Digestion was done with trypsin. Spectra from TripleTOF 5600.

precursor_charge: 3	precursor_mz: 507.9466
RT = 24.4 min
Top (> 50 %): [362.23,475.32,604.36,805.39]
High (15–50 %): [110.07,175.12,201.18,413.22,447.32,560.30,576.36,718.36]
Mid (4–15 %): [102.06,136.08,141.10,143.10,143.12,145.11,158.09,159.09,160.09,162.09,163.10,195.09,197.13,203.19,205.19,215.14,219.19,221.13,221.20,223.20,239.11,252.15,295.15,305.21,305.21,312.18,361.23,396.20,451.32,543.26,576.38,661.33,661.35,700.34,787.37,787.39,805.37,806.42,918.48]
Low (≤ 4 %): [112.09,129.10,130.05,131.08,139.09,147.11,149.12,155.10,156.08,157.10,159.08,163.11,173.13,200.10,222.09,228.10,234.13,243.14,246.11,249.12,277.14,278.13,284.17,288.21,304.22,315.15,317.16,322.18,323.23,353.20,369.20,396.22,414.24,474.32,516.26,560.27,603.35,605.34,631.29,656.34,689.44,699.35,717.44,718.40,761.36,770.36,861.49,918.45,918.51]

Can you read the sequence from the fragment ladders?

A precursor at m/z 507.9466 with charge 3+ means a neutral mass of 1520.818 Da.

With water plus a proton (19.018) as the starting point, the y ladder from the C-terminus reads:
y1 175.12: +156.10 = R
y2 312.18: +137.06 = H
y3 413.22: +101.04 = T
y4 560.30: +147.08 = F
y5 661.33: +101.03 = T
y6 718.36: +57.03 = G
y7 805.39: +87.03 = S
y8 918.48: +113.09 = L/I
Subtracting the last y ion from MH+: 603.35 = a gap of unknown composition

Series: b; read from: N-terminus; start: a proton (1.007):
b1 362.23: +361.22 = G with the terminal +304.21
b2 475.32: +113.09 = L/I
b3 604.36: +129.04 = E
b4 717.44: +113.08 = L/I
b6 861.49: +144.05 = a gap, perhaps G + S

[iTRAQ8plex]-GLEISGTFTHR is the matched peptide, and its calculated mass is 1520.825 Da. The mass differences alone cannot distinguish L from I.

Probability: 99%
Fragment assignments:
110.07,imm H
112.09,imm R-NH3
158.09,y1-NH3
175.12,y1
221.13,internal TF-CO
228.10,internal SGT-H2O
239.11,internal TH
246.11,internal SGT
249.12,internal TF
295.15,y2-NH3
305.21,intact tag
312.18,y2
322.18,y5-H2O(2+)
362.23,b1
396.20,y3-NH3
413.22,y3
447.32,a2
475.32,b2
543.26,y4-NH3
560.30,y4
576.36,a3
604.36,b3
661.33,y5
689.44,a4
717.44,b4
718.36,y6
787.39,y7-H2O
805.39,y7
861.49,b6
918.48,y8